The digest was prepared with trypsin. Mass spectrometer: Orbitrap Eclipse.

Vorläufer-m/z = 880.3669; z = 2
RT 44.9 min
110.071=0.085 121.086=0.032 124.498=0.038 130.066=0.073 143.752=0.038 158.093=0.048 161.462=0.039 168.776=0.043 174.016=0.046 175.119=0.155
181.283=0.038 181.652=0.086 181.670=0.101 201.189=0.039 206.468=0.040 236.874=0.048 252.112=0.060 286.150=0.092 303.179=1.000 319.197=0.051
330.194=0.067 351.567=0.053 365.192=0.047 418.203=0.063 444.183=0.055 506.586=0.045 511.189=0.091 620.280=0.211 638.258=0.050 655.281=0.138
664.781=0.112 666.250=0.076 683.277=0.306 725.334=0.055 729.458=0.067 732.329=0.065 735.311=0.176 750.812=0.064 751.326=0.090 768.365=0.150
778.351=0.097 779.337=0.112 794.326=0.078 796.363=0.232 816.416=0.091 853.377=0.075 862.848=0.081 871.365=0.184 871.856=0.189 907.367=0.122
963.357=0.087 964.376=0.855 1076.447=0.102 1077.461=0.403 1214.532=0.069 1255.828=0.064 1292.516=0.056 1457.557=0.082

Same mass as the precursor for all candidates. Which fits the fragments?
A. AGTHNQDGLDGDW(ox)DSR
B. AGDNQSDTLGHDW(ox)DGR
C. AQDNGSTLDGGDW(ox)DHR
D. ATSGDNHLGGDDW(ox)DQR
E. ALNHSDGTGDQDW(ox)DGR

D - ATSGDNHLGGDDW(ox)DQR. In terms of matched b and y ions, the counts are 1 for A, 1 for B, 1 for C, 16 for D and 5 for E.

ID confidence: fairly confident
Marked peaks: H immonium (110.071); y1-NH3 (158.093); y1 (175.119); NH internal (252.112); y2-NH3 (286.150); y2 (303.179); NHL internal (365.192); y3 (418.203); y4 (620.280); a7 (655.281); y11^2+ (664.781); b7-NH3 (666.250); b7 (683.277); y5 (735.311); y13^2+ (750.812); a8 (768.365); b8-H2O (778.351); b8-NH3 (779.337); y14^2+ (794.326); b8 (796.363); b9 (853.377); prec-H2O^2+ (871.365); prec-NH3^2+ (871.856); y7 (907.367); y8 (964.376); y9 (1077.461); y10 (1214.532); b14 (1457.557)